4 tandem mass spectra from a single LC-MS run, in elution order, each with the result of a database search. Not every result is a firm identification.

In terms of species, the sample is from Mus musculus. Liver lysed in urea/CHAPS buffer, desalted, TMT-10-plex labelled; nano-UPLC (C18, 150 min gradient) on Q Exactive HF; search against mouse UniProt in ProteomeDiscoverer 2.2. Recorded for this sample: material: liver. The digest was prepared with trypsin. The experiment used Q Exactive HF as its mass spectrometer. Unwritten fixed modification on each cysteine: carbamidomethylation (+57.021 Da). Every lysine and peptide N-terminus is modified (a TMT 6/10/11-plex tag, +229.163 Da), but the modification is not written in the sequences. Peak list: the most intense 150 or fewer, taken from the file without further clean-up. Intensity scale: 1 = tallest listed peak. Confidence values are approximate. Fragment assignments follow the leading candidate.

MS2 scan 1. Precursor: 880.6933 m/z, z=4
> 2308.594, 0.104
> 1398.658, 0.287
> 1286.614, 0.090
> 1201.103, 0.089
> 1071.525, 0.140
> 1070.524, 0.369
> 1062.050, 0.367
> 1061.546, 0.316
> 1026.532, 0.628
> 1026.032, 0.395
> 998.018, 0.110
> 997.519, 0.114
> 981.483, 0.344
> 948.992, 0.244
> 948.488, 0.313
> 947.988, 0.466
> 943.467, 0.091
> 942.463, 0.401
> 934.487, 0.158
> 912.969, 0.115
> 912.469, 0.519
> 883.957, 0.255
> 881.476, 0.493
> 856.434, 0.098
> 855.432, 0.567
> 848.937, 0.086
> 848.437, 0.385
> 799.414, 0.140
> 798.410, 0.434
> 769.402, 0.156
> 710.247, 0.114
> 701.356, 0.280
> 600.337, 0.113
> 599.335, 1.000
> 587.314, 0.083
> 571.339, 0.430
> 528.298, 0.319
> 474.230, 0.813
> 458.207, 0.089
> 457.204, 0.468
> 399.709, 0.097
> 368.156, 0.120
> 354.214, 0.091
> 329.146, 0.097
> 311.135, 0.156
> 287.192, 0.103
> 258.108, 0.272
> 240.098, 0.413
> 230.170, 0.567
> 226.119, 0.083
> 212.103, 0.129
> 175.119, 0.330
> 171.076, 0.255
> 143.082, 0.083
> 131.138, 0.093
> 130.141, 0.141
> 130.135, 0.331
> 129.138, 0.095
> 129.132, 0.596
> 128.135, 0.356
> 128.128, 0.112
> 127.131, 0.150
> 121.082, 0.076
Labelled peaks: 175.119: y1 | 474.230: y4 | 587.314: y5 | 701.356: y7 | 798.410: y8 | 399.709: y8++ | 855.432: y9 | 942.463: y10 | 1070.524: y12 | 1398.658: y16 | 287.192: b1 | 528.298: b4 | 599.335: b5 | 769.402: b7 | 981.483: b9 | 848.437: b14++ | 883.957: b15++ | 912.469: b16++ | 947.988: b17++ | 997.519: b18++ | 1026.032: b19++ | 1061.546: b20++ | 457.204: y4-NH3 | 571.339: a5 | 143.082: internal-P(+15.99)G-CO | 171.076: internal-P(+15.99)G | 212.103: internal-GPG | 240.098: internal-GEA-H2O | 258.108: internal-GEA | 329.146: internal-SGAP(+15.99) | 230.170: tag ion | 127.131: tag reporter | 128.128: tag reporter | 128.135: tag reporter | 129.132: tag reporter | 129.138: tag reporter | 130.135: tag reporter | 130.141: tag reporter | 131.138: tag reporter | 458.207: y4-NH3 M+1 | 600.337: b5 M+1 | 799.414: y8 M+1 | 848.937: b14++ M+1 | 856.434: y9 M+1 | 912.969: b16++ M+1 | 943.467: y10 M+1 | 948.488: b17++ M+1 | 948.992: b17++ M+2 | 998.018: b18++ M+1 | 1026.532: b19++ M+1 | 1062.050: b20++ M+1 | 1071.525: y12 M+1
First choice: GPSGAP(+15.99)GPDGNKGEAGAVGAP(+15.99)GSAGASGPGGLP(+15.99)GER - likely

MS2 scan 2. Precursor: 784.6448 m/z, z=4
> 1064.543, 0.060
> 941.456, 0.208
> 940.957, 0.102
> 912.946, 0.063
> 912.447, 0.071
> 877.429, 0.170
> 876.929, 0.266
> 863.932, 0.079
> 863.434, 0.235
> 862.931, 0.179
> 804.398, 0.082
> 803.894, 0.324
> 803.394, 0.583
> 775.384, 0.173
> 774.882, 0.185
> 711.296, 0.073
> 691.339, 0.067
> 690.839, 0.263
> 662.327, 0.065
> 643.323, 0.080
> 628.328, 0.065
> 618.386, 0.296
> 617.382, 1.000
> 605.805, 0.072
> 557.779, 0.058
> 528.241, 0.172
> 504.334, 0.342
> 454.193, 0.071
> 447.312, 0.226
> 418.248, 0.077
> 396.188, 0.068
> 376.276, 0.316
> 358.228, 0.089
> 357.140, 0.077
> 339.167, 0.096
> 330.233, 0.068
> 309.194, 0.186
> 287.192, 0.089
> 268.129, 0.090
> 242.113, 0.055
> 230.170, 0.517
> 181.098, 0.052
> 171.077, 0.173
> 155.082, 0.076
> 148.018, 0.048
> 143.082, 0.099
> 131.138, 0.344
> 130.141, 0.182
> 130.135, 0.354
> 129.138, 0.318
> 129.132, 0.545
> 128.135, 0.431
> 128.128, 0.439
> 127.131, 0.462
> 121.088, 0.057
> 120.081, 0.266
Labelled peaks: 376.276: y1 | 447.312: y2 | 504.334: y3 | 617.382: y4 | 309.194: y4++ | 628.328: y11++ | 287.192: b1 | 358.228: b2 | 643.323: b5 | 605.805: b11++ | 662.327: b12++ | 690.839: b13++ | 774.882: b15++ | 803.394: b16++ | 876.929: b17++ | 912.447: b18++ | 940.957: b19++ | 330.233: a2 | 143.082: internal-P(+15.99)G-CO | 155.082: internal-GP | 171.077: internal-P(+15.99)G | 242.113: internal-QP(+15.99) | 268.129: internal-GPP(+15.99) | 339.167: internal-AGPP(+15.99) | 357.140: internal-AP(+15.99)GD | 396.188: internal-P(+15.99)GPAG | 454.193: internal-PP(+15.99)GAD | 120.081: imm(F) | 230.170: tag ion | 127.131: tag reporter | 128.128: tag reporter | 128.135: tag reporter | 129.132: tag reporter | 129.138: tag reporter | 130.135: tag reporter | 130.141: tag reporter | 131.138: tag reporter | 618.386: y4 M+1 | 691.339: b13++ M+1 | 775.384: b15++ M+1 | 803.894: b16++ M+1 | 804.398: b16++ M+2 | 877.429: b17++ M+1 | 912.946: b18++ M+1 | 941.456: b19++ M+1
First choice: GAP(+15.99)GDRGEAGPP(+15.99)GPAGFAGPP(+15.99)GADGQP(+15.99)GAK - likely

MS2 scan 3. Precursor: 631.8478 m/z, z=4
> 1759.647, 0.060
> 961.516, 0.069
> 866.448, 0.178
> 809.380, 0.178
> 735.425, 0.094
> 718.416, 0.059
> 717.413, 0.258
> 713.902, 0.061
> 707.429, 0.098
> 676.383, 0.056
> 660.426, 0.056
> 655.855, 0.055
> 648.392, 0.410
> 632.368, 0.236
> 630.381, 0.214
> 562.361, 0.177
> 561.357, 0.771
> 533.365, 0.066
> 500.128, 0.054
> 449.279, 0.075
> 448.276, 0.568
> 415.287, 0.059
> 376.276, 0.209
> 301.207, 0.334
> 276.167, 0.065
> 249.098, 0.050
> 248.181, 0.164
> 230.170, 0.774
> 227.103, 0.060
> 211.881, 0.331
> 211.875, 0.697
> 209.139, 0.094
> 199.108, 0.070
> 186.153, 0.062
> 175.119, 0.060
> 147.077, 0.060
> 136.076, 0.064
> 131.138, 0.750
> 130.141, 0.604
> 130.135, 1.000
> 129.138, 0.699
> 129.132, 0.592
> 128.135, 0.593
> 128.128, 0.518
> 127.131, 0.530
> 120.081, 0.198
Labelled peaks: 147.077: y1 | 676.383: y4 | 713.902: y11++ | 301.207: b1 | 448.276: b2 | 561.357: b3 | 648.392: b4 | 735.425: b5 | 961.516: b7 | 655.855: y10-NH3++ | 717.413: b5-H2O | 533.365: a3 | 707.429: a5 | 199.108: internal-PE-CO | 227.103: internal-PE | 415.287: internal-GK | 120.081: imm(F) | 230.170: tag ion | 127.131: tag reporter | 128.128: tag reporter | 128.135: tag reporter | 129.132: tag reporter | 129.138: tag reporter | 130.135: tag reporter | 130.141: tag reporter | 131.138: tag reporter | 449.279: b2 M+1 | 562.361: b3 M+1 | 718.416: b5-H2O M+1
First choice: AFLSSPEHVNRPINGN(+0.98)GKQ - very likely

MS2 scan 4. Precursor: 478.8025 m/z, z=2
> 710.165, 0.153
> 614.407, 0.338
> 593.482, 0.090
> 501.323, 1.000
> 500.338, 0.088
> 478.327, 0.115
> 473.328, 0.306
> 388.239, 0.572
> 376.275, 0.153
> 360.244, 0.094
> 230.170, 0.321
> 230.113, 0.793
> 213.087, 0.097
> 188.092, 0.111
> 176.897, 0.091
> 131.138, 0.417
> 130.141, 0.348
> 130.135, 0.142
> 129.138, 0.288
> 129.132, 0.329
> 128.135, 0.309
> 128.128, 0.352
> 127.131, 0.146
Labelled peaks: 230.113: y2 | 388.239: b2 | 501.323: b3 | 614.407: b4 | 213.087: y2-NH3 | 360.244: a2 | 473.328: a3 | 230.170: tag ion | 127.131: tag reporter | 128.128: tag reporter | 128.135: tag reporter | 129.132: tag reporter | 129.138: tag reporter | 130.135: tag reporter | 130.141: tag reporter | 131.138: tag reporter
First choice: GTILLPN - very likely; alternatively GTILIPN - long shot